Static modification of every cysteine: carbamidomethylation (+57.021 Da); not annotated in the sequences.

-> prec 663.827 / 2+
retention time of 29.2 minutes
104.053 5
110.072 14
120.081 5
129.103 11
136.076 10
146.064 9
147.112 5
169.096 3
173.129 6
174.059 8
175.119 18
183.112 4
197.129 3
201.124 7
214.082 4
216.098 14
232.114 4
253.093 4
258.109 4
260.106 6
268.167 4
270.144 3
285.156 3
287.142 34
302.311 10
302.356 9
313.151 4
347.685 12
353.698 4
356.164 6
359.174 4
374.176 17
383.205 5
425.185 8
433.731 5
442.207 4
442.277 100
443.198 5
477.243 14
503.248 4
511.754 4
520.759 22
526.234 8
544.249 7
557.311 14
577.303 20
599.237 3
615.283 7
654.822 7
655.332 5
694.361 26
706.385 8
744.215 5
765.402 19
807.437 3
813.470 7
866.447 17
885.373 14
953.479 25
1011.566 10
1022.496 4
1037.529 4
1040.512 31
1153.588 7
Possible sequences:
  [Acetyl]-MLSSTAHDPVAR 99%
Formula: C55H91N17O19S | Calculated monoisotopic mass: 1325.6398 Da | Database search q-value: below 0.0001 | Observed mass: 1325.639 Da | Order not shown by the fragments: P9-A11
Identified fragments:
104.053 5 "imm M"
110.072 14 "imm H"
120.081 5 "unassigned"
129.103 11 "unassigned"
136.076 10 "unassigned"
146.064 9 "a1"
147.112 5 "unassigned"
169.096 3 "unassigned"
173.129 6 "LS-CO internal"
174.059 8 "b1"
175.119 18 "y1"
183.112 4 "LS-H2O internal"
197.129 3 "PV internal"
201.124 7 "LS internal"
214.082 4 "unassigned"
216.098 14 "unassigned"
232.114 4 "unassigned"
253.093 4 "HD internal"
258.109 4 "unassigned"
260.106 6 "unassigned"
268.167 4 "PVA internal"
270.144 3 "unassigned"
285.156 3 "unassigned"
287.142 34 "b2"
302.311 10 "unassigned"
302.356 9 "unassigned"
313.151 4 "unassigned"
347.685 12 "y6++"
353.698 4 "unassigned"
356.164 6 "b3-H2O"
359.174 4 "unassigned"
374.176 17 "b3"
383.205 5 "y7++"
425.185 8 "unassigned"
433.731 5 "y8++"
442.207 4 "unassigned"
442.277 100 "y4"
443.198 5 "b8++"
477.243 14 "y9++"
503.248 4 "unassigned"
511.754 4 "y10-H2O++"
520.759 22 "y10++"
526.234 8 "unassigned"
544.249 7 "b5-H2O"
557.311 14 "y5"
577.303 20 "y11++"
599.237 3 "unassigned"
615.283 7 "b6-H2O"
654.822 7 "parent-H2O++"
655.332 5 "unassigned"
694.361 26 "y6"
706.385 8 "unassigned"
744.215 5 "unassigned"
765.402 19 "y7"
807.437 3 "unassigned"
813.470 7 "unassigned"
866.447 17 "y8"
885.373 14 "b8"
953.479 25 "y9"
1011.566 10 "unassigned"
1022.496 4 "y10-H2O"
1037.529 4 "unassigned"
1040.512 31 "y10"
1153.588 7 "y11"

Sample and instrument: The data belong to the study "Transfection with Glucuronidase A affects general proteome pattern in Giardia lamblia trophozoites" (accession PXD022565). Source organism: Giardia duodenalis assemblage B. Conditions of this sample: strain: WBC6; material: trophozoites; genotype: wild type (untransfected); medium: modified TYI-S-33. The sample was digested using trypsin. The spectra come from Q Exactive HF, and fragmentation was by HCD.